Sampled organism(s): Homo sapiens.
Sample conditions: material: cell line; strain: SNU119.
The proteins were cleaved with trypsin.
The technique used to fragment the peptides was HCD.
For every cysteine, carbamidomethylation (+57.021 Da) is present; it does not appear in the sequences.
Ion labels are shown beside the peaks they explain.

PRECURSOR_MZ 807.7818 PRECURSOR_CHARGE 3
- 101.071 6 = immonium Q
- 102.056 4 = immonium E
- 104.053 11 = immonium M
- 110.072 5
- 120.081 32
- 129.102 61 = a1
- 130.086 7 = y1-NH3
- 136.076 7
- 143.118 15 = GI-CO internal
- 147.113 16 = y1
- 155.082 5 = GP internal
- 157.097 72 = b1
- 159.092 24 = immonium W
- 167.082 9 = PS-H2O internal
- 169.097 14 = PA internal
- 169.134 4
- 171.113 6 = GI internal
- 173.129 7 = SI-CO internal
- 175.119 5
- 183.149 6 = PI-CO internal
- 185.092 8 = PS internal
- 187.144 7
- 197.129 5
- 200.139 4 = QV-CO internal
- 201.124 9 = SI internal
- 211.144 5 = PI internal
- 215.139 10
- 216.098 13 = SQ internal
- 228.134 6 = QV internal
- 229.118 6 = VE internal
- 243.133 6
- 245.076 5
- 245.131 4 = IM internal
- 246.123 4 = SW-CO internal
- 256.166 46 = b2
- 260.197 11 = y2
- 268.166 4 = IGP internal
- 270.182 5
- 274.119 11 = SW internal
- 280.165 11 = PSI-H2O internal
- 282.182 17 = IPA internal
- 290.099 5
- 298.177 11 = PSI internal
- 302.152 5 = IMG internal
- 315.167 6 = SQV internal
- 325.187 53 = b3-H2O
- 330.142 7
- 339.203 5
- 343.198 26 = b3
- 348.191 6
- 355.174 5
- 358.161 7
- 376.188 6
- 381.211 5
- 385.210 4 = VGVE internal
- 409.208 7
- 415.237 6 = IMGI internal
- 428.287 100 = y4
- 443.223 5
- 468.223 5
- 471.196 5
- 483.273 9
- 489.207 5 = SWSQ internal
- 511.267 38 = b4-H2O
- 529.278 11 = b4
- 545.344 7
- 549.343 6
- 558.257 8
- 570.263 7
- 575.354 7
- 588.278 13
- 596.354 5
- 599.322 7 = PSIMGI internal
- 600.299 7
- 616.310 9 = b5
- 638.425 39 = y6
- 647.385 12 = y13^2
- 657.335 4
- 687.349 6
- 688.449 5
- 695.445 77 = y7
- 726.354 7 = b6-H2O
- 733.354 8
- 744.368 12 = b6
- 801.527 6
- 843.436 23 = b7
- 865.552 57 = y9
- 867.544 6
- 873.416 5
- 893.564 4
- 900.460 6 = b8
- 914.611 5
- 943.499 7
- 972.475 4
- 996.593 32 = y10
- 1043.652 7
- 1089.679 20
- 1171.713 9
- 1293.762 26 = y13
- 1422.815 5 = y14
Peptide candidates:
1) (+43.01)-IVSWSQVGVEPSIMGIGPIPAIK, 0.99
Elemental formula: C111H181N27O31S
Theoretical neutral mass: 2420.3138 Da
Explained intensity: 76%
Protein match: Acetyl-CoA acetyltransferase, cytosolic (ACAT2, Q9BWD1)
Residues: 280-302
Taxon: Homo sapiens
Neutral mass: 2420.324 Da
Order taken from the database: P11-I13, G15-I16, P18-I19, P20-A21